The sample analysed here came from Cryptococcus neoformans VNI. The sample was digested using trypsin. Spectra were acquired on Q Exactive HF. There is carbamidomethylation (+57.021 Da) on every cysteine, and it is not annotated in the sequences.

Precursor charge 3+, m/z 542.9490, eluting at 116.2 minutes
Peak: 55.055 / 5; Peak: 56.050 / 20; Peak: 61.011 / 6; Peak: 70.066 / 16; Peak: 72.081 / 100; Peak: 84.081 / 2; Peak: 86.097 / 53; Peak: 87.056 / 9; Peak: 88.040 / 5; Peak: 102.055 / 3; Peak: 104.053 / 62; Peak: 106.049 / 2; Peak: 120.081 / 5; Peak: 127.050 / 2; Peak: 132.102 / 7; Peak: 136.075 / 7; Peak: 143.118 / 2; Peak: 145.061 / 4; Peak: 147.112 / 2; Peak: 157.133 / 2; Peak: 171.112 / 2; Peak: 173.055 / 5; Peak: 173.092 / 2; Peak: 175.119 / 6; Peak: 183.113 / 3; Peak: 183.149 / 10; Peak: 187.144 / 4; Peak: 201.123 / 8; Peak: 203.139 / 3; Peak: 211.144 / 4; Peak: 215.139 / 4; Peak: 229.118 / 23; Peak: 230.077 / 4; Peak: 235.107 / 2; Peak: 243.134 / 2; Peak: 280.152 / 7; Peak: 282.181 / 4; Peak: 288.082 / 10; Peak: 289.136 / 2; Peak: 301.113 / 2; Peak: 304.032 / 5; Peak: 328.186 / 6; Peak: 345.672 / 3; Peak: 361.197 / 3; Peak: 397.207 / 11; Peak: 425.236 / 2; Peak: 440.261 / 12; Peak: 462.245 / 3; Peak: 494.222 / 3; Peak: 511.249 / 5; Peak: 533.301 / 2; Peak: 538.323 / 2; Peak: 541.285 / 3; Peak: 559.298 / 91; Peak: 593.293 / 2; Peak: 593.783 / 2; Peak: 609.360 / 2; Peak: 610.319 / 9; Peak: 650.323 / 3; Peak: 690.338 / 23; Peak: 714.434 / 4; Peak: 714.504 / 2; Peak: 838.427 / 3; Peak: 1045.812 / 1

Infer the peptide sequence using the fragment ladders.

The neutral mass calculated from the precursor m/z 542.9490 and charge 3+ is 1625.825 Da.

y series, C-terminal residue first, counted from water plus a proton (19.018):
y1 175.119: +156.101 = R
y2 361.197: +186.078 = W
y3 462.245: +101.048 = T
y4 559.298: +97.053 = P
y5 690.338: +131.040 = M
From the last y ion to the intact peptide (MH+): 936.49 = unidentified residues

b ladder as read from the N-terminus, with a proton (1.007) as the base:
b2 229.118: +228.111 = tentatively D + L/I, or E + V, or M + P, order unknown
b3 328.186: +99.068 = V
b4 425.236: +97.050 = P
b5 538.323: +113.087 = L/I
b6 609.360: +71.037 = A
b8 838.427: +229.067 = tentatively D + N, order unknown

b 838.427 plus y 690.338 differs from the neutral mass plus two protons by 99.07 = V

Combined: [228.111 Da]VPLA[229.067 Da]VMPTWR. These steps give only the mass of each gap. Mass does not tell L from I, so L stands for either.

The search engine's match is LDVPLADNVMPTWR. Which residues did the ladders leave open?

228.111 = LD (calculated 228.111)
229.067 = DN (calculated 229.070)
The whole peptide comes to 1625.824 Da, against 1625.825 measured.

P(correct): 0.99
Peak identities: 70.066 imm(P), 72.081 imm(V), 86.097 imm(L/I), 87.056 imm(N), 88.040 imm(D), 104.053 imm(M), 175.119 y1, 183.149 int PL-CO, 201.123 a2, 211.144 int PL, 229.118 b2, 230.077 int DN, 280.152 y4²⁺, 282.181 int PLA, 301.113 int ADN, 328.186 b3, 345.672 y5²⁺, 361.197 y2, 397.207 int PLAD, 425.236 b4, 462.245 y3, 511.249 int PLADN, 538.323 b5, 541.285 y4-H2O, 559.298 y4, 593.293 y10-NH3²⁺, 609.360 b6, 610.319 int PLADNV, 650.323 y11²⁺, 690.338 y5, 838.427 b8